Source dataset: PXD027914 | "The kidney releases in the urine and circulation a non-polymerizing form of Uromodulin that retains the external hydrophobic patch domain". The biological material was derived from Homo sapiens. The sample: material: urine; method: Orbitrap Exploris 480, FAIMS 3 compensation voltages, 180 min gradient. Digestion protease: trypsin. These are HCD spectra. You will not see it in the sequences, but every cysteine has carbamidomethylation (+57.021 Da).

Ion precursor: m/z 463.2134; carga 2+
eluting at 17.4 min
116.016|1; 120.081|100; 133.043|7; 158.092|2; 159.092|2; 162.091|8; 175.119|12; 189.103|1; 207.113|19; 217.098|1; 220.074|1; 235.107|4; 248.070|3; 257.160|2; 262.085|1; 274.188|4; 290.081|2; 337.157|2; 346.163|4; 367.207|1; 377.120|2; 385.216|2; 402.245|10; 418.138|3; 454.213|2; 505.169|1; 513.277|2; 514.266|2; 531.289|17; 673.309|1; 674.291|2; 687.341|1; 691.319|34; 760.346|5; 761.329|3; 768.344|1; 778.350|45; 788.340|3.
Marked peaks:
mz,ion
175.119,y1
274.188,y2
402.245,y3
531.289,y4
691.319,y5
346.163,y5++
778.350,y6
235.107,b2
158.092,y1-NH3
257.160,y2-NH3
385.216,y3-NH3
513.277,y4-H2O
514.266,y4-NH3
673.309,y5-H2O
674.291,y5-NH3
337.157,y5-H2O++
760.346,y6-H2O
761.329,y6-NH3
217.098,b2-H2O
207.113,a2
220.074,SC-CO internal
248.070,SC internal
262.085,CE-CO internal
290.081,CE internal
418.138,CEQ internal
505.169,SCEQ internal
120.081,imm. F
133.043,imm. C(cam)
Peptide call: FSCEQVR
Probability: 99%
Modifications: only the fixed ones
Elemental formula: C38H60N12O13S
Calculated mass: 924.4124 Da
Cleavages seen: 6 of 6
Protein match: Monocyte differentiation antigen CD14 (CD14, P08571)
Residues: 185-191
Neutral mass: 924.412 Da
Termini: one end was not made by the enzyme